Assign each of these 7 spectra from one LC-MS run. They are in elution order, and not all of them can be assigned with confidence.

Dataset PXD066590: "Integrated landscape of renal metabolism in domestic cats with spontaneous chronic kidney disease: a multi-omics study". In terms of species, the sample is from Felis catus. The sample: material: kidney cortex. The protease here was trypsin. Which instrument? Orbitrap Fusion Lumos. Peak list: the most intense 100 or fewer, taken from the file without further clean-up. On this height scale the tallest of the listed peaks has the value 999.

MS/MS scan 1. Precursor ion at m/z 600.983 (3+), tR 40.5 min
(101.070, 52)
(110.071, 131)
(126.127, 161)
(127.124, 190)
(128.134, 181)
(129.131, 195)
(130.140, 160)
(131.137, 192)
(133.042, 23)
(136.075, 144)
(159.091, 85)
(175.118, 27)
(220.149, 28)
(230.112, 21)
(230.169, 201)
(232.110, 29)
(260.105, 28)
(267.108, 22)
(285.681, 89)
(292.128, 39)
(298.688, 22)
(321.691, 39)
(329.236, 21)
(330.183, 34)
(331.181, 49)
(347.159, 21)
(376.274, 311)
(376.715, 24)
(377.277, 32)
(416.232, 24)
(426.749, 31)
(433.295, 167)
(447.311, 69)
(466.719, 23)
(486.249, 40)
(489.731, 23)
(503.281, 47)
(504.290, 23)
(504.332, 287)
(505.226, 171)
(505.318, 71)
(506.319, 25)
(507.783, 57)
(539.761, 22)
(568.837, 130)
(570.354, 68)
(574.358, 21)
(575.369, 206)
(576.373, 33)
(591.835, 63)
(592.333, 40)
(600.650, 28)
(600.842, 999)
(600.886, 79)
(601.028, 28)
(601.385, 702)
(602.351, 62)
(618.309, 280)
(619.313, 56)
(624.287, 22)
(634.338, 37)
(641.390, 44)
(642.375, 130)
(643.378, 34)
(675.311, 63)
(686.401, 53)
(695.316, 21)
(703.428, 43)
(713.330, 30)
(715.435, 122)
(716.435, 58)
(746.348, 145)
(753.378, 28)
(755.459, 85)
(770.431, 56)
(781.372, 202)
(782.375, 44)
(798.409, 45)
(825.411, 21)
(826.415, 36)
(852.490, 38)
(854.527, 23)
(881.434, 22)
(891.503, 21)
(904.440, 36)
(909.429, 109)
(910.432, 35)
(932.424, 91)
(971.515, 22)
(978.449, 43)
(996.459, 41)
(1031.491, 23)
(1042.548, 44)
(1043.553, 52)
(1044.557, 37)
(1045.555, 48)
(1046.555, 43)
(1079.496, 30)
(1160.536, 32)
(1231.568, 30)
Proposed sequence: (+229.16)-C(+57.02)DIYQSTQAGAK(+229.16) via the M+1 peak [very high, 99%]
PTMs: a TMT 6/10/11-plex tag on the N-terminus, carbamidomethylation on C1 and a TMT 6/10/11-plex tag on K12
Annotated peaks: y_1 (376.274), y_2 (447.311), y_3 (504.332), y_4 (575.369), y_5 (703.428), y_7 (891.503), b_2 (505.226), b_3 (618.309), b_4 (781.372), b_5 (909.429), b_6 (996.459), y_5-NH3 (686.401), b_6-H2O (978.449), b_7-H2O (1079.496), a_4 (753.378), a_5 (881.434), precursor 3+ (600.650), imm. Q (101.070), imm. C(cam) (133.042), imm. Y (136.075), cleaved tag (230.169), reporter (126.127), reporter (127.124), reporter (128.134), reporter (129.131), reporter (130.140), reporter (131.137), y_1 isotope (377.277), y_4 isotope (576.373), b_3 isotope (619.313), b_4 isotope (782.375), b_5 isotope (910.432)

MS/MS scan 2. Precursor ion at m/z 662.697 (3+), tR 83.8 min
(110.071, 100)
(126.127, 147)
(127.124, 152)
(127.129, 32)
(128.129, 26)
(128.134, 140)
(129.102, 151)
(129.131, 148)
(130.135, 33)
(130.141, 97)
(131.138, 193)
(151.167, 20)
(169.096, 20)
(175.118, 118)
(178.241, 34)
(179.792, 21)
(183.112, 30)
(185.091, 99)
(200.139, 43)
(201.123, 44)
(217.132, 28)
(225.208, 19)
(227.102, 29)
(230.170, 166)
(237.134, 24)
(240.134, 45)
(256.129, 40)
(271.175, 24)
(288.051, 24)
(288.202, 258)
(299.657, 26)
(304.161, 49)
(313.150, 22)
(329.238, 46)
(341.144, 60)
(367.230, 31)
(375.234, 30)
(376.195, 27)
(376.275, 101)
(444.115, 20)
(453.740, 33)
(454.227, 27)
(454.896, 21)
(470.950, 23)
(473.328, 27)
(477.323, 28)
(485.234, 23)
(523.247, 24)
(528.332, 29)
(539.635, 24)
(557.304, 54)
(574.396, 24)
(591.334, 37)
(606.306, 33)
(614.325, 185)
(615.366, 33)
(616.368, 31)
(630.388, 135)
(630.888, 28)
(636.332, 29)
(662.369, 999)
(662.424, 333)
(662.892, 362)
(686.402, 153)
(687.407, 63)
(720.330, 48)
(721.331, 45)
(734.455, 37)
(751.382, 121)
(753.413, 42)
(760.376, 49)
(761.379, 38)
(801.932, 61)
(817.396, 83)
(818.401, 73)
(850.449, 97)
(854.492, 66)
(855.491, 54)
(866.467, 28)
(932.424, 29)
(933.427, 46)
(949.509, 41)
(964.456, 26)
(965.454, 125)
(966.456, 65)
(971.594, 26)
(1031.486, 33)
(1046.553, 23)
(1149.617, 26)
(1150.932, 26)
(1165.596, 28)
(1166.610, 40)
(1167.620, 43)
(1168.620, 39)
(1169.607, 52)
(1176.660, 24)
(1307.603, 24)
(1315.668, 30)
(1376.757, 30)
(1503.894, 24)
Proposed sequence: (+229.16)-VAAGSAPAVVDGPGSALC(+57.02)R via the M+2 peak [high, 90%]
PTMs: a TMT 6/10/11-plex tag on the N-terminus and carbamidomethylation on C18
Annotated peaks: y_1 (175.118), y_5 (606.306), y_7 (760.376), y_8 (817.396), y_9 (932.424), y_10 (1031.486), b_1 (329.238), b_4 (528.332), b_5 (615.366), b_6 (686.402), b_8 (854.492), cleaved tag (230.170), reporter (126.127), reporter (127.124), reporter (127.129), reporter (128.129), reporter (128.134), reporter (129.131), reporter (130.135), reporter (130.141), reporter (131.138), b_5 isotope (616.368), b_6 isotope (687.407), y_7 isotope (761.379), y_8 isotope (818.401), b_8 isotope (855.491), y_9 isotope (933.427)

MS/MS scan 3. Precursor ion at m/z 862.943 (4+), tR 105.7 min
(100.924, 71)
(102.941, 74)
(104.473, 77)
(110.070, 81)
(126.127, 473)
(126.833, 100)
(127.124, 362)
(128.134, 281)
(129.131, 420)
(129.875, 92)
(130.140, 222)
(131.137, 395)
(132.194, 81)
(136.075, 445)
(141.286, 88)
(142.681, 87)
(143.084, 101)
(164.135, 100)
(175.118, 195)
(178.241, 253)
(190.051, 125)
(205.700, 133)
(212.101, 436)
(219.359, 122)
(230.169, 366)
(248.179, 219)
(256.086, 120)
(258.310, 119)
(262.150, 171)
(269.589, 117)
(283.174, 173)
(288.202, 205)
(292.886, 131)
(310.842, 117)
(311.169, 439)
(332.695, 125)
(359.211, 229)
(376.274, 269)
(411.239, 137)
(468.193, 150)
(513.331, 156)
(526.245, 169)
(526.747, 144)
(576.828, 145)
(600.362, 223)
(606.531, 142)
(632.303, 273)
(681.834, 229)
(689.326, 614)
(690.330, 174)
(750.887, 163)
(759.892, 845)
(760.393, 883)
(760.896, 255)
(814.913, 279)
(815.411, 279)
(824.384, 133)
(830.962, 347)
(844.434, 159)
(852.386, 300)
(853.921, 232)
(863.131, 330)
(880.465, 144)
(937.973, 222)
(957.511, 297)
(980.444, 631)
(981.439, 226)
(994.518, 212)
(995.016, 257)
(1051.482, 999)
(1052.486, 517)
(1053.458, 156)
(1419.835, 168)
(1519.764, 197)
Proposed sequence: (+229.16)-DTGEGYQAPNVVLDIQPGGNHVIEDSHK(+229.16) via the M+1 peak [high, 95%]
PTMs: a TMT 6/10/11-plex tag on the N-terminus and a TMT 6/10/11-plex tag on K28
Annotated peaks: y_1 (376.274), y_2 (513.331), y_3 (600.362), y_5 (844.434), y_6 (957.511), y_12 2+ (759.892), y_14 2+ (880.465), y_15 2+ (937.973), y_16 2+ (994.518), b_4 (632.303), b_5 (689.326), b_6 (852.386), b_7 (980.444), b_8 (1051.482), y_12-H2O 2+ (750.887), y_13-H2O 2+ (814.913), internal PN (212.101), internal PNV (311.169), imm. H (110.070), imm. Y (136.075), cleaved tag (230.169), reporter (126.127), reporter (127.124), reporter (128.134), reporter (129.131), reporter (130.140), reporter (131.137), b_5 isotope (690.330), y_12 2+ isotope (760.393), y_12 2+ 2nd isotope (760.896), y_13-H2O 2+ isotope (815.411), b_7 isotope (981.439), y_16 2+ isotope (995.016), b_8 isotope (1052.486)

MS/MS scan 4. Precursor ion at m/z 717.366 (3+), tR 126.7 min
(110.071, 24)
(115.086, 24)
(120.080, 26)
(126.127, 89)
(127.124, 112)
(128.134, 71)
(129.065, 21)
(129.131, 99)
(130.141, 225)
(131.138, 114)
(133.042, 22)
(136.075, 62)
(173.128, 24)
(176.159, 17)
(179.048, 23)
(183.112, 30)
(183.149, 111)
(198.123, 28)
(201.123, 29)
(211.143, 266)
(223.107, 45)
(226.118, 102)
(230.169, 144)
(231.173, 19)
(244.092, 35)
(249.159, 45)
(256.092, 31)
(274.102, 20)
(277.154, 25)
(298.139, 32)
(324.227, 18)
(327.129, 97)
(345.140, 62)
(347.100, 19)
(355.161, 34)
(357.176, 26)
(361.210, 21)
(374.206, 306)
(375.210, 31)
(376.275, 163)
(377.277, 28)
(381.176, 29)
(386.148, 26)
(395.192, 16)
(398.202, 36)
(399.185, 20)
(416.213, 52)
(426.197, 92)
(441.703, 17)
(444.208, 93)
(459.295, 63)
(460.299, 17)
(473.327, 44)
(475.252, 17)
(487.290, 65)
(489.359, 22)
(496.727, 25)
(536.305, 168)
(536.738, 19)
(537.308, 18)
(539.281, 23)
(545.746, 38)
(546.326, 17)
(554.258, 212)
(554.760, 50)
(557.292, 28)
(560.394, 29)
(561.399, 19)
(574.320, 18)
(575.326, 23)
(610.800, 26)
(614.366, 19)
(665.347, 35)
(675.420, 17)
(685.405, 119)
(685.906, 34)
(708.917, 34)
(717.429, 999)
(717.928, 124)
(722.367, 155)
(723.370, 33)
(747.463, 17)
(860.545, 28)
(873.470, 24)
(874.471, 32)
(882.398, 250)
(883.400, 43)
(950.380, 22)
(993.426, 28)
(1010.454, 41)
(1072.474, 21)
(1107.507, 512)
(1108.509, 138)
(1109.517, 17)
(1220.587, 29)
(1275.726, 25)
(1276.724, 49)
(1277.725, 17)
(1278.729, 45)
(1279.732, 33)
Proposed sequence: AGDTVIPLYIPQC(+57.02)GEC(+57.02)K(+229.16) [very high, 99%]
PTMs: carbamidomethylation on C13, carbamidomethylation on C16 and a TMT 6/10/11-plex tag on K17
Annotated peaks: y_1 (376.275), y_2 (536.305), y_3 (665.347), y_4 (722.367), y_5 (882.398), y_5 2+ (441.703), y_6 (1010.454), y_7 (1107.507), y_7 2+ (554.258), y_8 (1220.587), y_8 2+ (610.800), b_3 (244.092), b_4 (345.140), b_5 (444.208), b_6 (557.292), y_6-NH3 (993.426), y_6-H2O 2+ (496.727), y_7-NH3 2+ (545.746), b_4-H2O (327.129), b_5-H2O (426.197), b_6-H2O (539.281), a_5 (416.213), internal TV-CO (173.128), internal TV-H2O (183.112), internal IP-CO (183.149), internal PQ-CO (198.123), internal TV (201.123), internal IP (211.143), internal PQ (226.118), internal LY-CO (249.159), internal GDT-H2O (256.092), internal GDT (274.102), internal LY (277.154), internal IPL (324.227), internal C(+57.02)GE (347.100), internal PLY (374.206), internal PQC(+57.02) (386.148), internal IPLY (487.290), imm. C(cam) (133.042), imm. Y (136.075), cleaved tag (230.169), reporter (126.127), reporter (127.124), reporter (128.134), reporter (129.131), reporter (130.141), reporter (131.138), cleaved tag isotope (231.173), internal PLY isotope (375.210), y_1 isotope (377.277), y_2 isotope (537.308), y_7 2+ isotope (554.760), y_4 isotope (723.370), y_5 isotope (883.400), y_7 isotope (1108.509), y_7 2nd isotope (1109.517)

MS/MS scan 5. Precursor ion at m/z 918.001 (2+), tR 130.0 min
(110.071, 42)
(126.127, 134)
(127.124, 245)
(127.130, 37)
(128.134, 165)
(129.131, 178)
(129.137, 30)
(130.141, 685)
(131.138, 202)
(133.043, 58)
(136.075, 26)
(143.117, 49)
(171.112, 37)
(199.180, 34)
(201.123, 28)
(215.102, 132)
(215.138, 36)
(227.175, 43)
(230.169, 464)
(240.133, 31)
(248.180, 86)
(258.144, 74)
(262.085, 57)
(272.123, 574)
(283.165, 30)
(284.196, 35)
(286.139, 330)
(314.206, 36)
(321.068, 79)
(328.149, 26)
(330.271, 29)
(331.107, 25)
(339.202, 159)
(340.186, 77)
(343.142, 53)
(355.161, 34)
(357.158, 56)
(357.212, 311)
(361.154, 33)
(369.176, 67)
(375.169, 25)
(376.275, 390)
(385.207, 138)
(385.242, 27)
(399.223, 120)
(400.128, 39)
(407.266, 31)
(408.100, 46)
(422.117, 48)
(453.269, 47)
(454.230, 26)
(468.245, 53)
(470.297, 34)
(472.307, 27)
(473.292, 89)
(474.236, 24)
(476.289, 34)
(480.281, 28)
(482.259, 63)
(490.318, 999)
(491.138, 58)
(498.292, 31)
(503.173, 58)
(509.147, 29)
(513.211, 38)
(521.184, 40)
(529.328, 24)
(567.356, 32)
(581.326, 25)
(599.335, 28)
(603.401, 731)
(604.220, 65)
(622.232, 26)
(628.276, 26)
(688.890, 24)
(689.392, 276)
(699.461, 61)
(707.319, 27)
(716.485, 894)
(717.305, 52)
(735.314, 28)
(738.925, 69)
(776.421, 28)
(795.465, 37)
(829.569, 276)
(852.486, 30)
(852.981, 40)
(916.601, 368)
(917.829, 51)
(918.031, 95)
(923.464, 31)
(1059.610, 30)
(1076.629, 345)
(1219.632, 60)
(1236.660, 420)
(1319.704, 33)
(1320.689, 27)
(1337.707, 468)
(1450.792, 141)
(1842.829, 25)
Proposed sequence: VDGLLTC(+57.02)C(+57.02)SILINK(+229.16) [very high, 99%]
PTMs: carbamidomethylation on C7, carbamidomethylation on C8 and a TMT 6/10/11-plex tag on K14
Annotated peaks: y_1 (376.275), y_2 (490.318), y_3 (603.401), y_4 (716.485), y_5 (829.569), y_7 (1076.629), y_8 (1236.660), y_9 (1337.707), y_10 (1450.792), b_2 (215.102), b_3 (272.123), b_4 (385.207), b_5 (498.292), b_6 (599.335), y_2-H2O (472.307), y_2-NH3 (473.292), y_4-NH3 (699.461), y_7-NH3 (1059.610), y_8-NH3 (1219.632), y_9-H2O (1319.704), y_9-NH3 (1320.689), b_5-H2O (480.281), b_6-H2O (581.326), a_4 (357.212), a_5 (470.297), internal GL-CO (143.117), internal GL (171.112), internal LL-CO (199.180), internal SI (201.123), internal LT (215.138), internal LL (227.175), internal TC(+57.02) (262.085), internal GLL (284.196), internal DGL (286.139), internal SIL (314.206), internal C(+57.02)C(+57.02) (321.068), internal C(+57.02)SI-H2O (343.142), internal LTC(+57.02)-H2O (357.158), internal C(+57.02)SI (361.154), internal LTC(+57.02) (375.169), internal GLLT (385.242), internal DGLL (399.223), internal C(+57.02)C(+57.02)S (408.100), internal TC(+57.02)C(+57.02) (422.117), internal C(+57.02)SIL (474.236), internal TC(+57.02)C(+57.02)S (509.147), internal C(+57.02)C(+57.02)SI (521.184), imm. C(cam) (133.043), cleaved tag (230.169), reporter (126.127), reporter (127.124), reporter (127.130), reporter (128.134), reporter (129.131), reporter (129.137), reporter (130.141), reporter (131.138)

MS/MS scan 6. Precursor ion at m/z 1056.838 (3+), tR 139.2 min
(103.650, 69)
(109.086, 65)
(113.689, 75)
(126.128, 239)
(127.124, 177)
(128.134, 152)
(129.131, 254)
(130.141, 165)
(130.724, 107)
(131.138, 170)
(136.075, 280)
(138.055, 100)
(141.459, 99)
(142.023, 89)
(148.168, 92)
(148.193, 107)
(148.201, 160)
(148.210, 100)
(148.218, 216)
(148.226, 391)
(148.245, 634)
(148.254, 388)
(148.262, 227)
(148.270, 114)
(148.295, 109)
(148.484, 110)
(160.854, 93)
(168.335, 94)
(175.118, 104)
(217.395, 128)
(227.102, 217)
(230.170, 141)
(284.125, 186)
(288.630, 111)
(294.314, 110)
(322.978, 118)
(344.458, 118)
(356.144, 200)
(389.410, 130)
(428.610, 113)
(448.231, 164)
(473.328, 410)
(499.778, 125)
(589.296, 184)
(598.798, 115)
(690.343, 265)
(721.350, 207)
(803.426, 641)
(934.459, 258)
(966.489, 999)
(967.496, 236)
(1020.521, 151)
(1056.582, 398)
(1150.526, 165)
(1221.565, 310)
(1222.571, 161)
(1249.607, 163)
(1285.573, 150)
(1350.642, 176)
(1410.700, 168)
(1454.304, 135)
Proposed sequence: (+229.16)-NMNTLYPDATPEELQATDNVC(+57.02)IIC(+57.02)R via the M+1 peak [very high, 98%]
PTMs: a TMT 6/10/11-plex tag on the N-terminus, carbamidomethylation on C21 and carbamidomethylation on C24
Annotated peaks: y_1 (175.118), y_3 (448.231), y_5 (721.350), y_7 (934.459), y_9 (1150.526), y_10 (1221.565), b_3 (589.296), b_4 (690.343), b_5 (803.426), b_6 (966.489), b_9 (1249.607), b_10 (1350.642), internal PDA (284.125), internal PEE (356.144), imm. Y (136.075), cleaved tag (230.170), reporter (126.128), reporter (127.124), reporter (128.134), reporter (129.131), reporter (130.141), reporter (131.138), b_6 isotope (967.496), y_10 isotope (1222.571)

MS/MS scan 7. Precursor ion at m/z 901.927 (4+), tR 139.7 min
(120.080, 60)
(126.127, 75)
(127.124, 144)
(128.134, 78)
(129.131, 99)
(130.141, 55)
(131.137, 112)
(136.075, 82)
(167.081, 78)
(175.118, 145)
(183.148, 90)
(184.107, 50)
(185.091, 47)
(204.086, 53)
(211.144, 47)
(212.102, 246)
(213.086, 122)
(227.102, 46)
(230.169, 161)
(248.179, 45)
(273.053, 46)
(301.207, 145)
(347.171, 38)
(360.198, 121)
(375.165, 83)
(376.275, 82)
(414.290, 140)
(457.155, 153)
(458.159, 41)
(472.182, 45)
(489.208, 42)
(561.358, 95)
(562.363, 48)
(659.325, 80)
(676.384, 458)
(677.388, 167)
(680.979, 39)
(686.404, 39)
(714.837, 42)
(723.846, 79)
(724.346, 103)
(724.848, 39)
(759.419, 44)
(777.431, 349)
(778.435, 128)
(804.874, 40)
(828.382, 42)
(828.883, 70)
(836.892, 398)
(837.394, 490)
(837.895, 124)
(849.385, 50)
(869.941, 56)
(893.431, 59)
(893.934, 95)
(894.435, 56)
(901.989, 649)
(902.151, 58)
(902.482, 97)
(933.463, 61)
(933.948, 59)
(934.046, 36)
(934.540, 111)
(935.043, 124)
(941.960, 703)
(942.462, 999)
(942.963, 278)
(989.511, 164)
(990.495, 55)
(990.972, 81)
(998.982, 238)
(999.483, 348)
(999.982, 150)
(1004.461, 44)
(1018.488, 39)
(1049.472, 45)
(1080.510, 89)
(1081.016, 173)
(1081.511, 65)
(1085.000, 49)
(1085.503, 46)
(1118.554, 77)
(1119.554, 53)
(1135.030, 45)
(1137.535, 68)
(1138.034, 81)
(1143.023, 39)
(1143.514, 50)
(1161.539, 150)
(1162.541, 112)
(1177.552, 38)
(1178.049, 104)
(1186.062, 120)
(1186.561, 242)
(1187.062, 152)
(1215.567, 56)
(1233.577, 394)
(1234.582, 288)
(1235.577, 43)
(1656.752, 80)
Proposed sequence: (+229.16)-AIFDTPDEDPNYNPLPEERPGGFAWGEGQR via the M+1 peak [moderate, 80%] or (+229.16)-AIFDTPDEDPN(+0.98)YNPLPEERPGGFAWGEGQR [very low, 5%]
Annotated peaks (first sequence): y_1 (175.118), y_3 (360.198), y_11 (1161.539), y_12 2+ (659.325), y_13 2+ (723.846), y_15 2+ (836.892), y_16 2+ (893.431), y_17 2+ (941.960), y_18 2+ (998.982), y_19 2+ (1080.510), y_20 2+ (1137.535), y_21 2+ (1186.062), b_1 (301.207), b_2 (414.290), b_3 (561.358), b_4 (676.384), b_5 (777.431), b_7 (989.511), b_8 (1118.554), b_9 (1233.577), y_13-H2O 2+ (714.837), y_15-NH3 2+ (828.382), y_21-NH3 2+ (1177.552), b_5-H2O (759.419), b_9-H2O (1215.567), internal PL-CO (183.148), internal PN-CO (184.107), internal PD-CO (185.091), internal PL (211.144), internal PN (212.102), internal PD (213.086), internal PE (227.102), internal PNY (375.165), internal PDED (457.155), internal PNYN (489.208), imm. F (120.080), imm. Y (136.075), cleaved tag (230.169), reporter (126.127), reporter (127.124), reporter (128.134), reporter (129.131), reporter (130.141), reporter (131.137), internal PDED isotope (458.159), b_3 isotope (562.363), b_4 isotope (677.388), y_13 2+ isotope (724.346), y_13 2+ 2nd isotope (724.848), b_5 isotope (778.435), y_15-NH3 2+ isotope (828.883), y_15 2+ isotope (837.394), y_15 2+ 2nd isotope (837.895), y_16 2+ isotope (893.934), y_16 2+ 2nd isotope (894.435), y_17 2+ isotope (942.462), y_17 2+ 2nd isotope (942.963), y_18 2+ isotope (999.483), y_18 2+ 2nd isotope (999.982), y_19 2+ isotope (1081.016), y_19 2+ 2nd isotope (1081.511), b_8 isotope (1119.554), y_20 2+ isotope (1138.034), y_11 isotope (1162.541), y_21-NH3 2+ isotope (1178.049), y_21 2+ isotope (1186.561), y_21 2+ 2nd isotope (1187.062), b_9 isotope (1234.582), b_9 2nd isotope (1235.577)